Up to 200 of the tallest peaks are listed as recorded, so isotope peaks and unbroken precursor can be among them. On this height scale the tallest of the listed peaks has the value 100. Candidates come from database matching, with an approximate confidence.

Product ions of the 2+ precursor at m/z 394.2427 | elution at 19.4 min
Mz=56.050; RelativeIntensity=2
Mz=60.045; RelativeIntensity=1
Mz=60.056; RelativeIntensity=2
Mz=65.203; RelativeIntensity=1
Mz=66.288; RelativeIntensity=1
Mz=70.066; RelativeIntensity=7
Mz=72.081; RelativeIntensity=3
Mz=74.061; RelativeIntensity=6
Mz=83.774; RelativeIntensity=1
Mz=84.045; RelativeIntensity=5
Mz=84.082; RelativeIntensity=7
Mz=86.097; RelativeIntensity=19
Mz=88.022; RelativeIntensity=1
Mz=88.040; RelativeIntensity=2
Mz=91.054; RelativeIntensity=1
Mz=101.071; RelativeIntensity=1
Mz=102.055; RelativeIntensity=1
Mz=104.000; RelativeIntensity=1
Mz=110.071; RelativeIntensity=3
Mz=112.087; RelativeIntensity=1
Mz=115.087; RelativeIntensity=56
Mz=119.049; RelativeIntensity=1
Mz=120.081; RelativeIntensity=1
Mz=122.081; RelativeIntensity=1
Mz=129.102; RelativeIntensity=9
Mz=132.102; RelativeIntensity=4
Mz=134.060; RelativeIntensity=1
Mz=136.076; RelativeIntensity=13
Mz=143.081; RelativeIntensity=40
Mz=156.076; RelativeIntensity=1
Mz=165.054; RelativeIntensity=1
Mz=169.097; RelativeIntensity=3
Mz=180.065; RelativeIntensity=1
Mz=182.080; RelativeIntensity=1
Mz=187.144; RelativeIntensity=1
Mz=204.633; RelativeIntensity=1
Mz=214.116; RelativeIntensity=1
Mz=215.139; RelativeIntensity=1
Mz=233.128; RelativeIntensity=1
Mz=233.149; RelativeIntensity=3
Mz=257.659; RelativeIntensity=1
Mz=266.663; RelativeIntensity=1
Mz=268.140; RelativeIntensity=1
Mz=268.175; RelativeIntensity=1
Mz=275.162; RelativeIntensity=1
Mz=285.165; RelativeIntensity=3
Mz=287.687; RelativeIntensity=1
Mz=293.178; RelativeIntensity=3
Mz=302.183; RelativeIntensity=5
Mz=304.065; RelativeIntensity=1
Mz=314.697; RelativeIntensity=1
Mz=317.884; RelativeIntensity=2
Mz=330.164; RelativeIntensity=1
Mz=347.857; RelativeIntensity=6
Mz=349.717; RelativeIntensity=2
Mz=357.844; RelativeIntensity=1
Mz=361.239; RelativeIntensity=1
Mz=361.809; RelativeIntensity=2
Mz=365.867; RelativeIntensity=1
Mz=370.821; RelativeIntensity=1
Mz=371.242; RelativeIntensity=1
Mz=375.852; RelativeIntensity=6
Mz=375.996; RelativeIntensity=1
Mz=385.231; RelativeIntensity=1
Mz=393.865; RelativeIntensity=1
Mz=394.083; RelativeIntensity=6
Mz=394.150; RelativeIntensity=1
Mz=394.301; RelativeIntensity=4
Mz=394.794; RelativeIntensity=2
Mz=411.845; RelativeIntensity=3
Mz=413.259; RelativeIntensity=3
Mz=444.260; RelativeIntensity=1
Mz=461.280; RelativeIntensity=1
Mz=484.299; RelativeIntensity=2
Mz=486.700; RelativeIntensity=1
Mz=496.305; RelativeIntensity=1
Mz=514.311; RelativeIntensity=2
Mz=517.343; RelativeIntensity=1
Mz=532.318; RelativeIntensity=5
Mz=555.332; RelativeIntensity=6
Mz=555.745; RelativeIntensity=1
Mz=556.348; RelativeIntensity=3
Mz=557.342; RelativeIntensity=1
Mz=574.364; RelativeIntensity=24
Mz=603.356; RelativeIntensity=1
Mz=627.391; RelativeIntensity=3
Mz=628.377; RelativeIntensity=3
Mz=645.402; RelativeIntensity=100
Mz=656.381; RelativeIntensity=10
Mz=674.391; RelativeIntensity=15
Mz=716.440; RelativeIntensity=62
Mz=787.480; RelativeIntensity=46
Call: AAAGRKTL (very strong)
PTMs: none
Elemental formula: C33H62N12O10
Matched intensity: 73%
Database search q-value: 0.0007
Protein match: Mitochondrial nucleoid-associated protein 1 (MTNAP1, Q9BSJ5)
Position in protein: 449-456
Species: Homo sapiens
Measured neutral mass: 786.471 Da
Residues the ladder does not order: none
Fragment matches: y6 645.402, y7 716.440, a2 115.087, parent 787.480, b2 143.081, y5 574.364, imm L/I 86.097, b7 656.381, imm K-NH3 84.082, imm T 74.061, b6 555.332, y1 132.102, y6-H2O 627.391, y5-H2O 556.348, y2 233.149, internal AGR 285.165, y6-NH3 628.377, internal AGRK 413.259, y7-H2O^2 349.717, imm R-NH3 112.087, y4 517.343, parent-H2O^2 385.231, y2-H2O 215.139, b3 214.116, y3 361.239, y5^2 287.687, y6-NH3^2 314.697, y5-NH3 557.342

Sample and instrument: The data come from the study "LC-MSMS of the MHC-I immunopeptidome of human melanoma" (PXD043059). Derived from Homo sapiens. These are peptides measured without any protease digest. Instrument = orbitrap.